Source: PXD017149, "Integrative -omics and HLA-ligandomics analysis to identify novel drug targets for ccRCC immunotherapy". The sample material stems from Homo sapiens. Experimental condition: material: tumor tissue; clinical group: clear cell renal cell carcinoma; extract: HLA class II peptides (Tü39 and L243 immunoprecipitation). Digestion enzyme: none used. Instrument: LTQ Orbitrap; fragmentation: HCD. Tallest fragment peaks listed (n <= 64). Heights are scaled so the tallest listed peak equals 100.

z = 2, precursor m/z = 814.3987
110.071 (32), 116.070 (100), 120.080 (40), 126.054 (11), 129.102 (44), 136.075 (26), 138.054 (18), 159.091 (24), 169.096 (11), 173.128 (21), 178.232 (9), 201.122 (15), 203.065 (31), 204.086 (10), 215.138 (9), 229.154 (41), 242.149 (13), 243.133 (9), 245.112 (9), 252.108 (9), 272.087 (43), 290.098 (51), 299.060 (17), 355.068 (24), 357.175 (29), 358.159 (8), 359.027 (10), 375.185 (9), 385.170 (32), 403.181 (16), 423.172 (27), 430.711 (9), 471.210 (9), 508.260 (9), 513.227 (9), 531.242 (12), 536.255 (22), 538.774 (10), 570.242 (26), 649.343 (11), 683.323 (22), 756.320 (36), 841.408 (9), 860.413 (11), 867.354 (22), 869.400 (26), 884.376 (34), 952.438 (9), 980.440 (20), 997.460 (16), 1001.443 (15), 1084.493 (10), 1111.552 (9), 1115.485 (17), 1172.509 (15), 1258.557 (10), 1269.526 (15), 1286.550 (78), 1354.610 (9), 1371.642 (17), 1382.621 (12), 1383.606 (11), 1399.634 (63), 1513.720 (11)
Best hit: SDSIQWFHNGNLIP - confident, 99%
Modifications: none; Calculated mass: 1626.7791 Da; Intensity explained: 56%; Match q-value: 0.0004
Annotated peaks: 110.071 [H immonium], 116.070 [y_1+], 120.080 [F immonium], 159.091 [W immonium], 173.128 [internal SI-CO], 201.122 [internal SI], 203.065 [b_2+], 229.154 [y_2+], 242.149 [internal IQ], 252.108 [internal HN], 272.087 [b_3-H2O+], 290.098 [b_3+], 375.185 [a_4+], 385.170 [b_4-H2O+], 403.181 [b_4+], 423.172 [internal HNGN], 471.210 [internal WFH], 513.227 [b_5-H2O+], 531.242 [b_5+], 1001.443 [b_8+], 1115.485 [b_9+], 1172.509 [b_10+], 1258.557 [a_11+], 1269.526 [b_11-NH3+], 1286.550 [b_11+], 1371.642 [a_12+], 1399.634 [b_12+]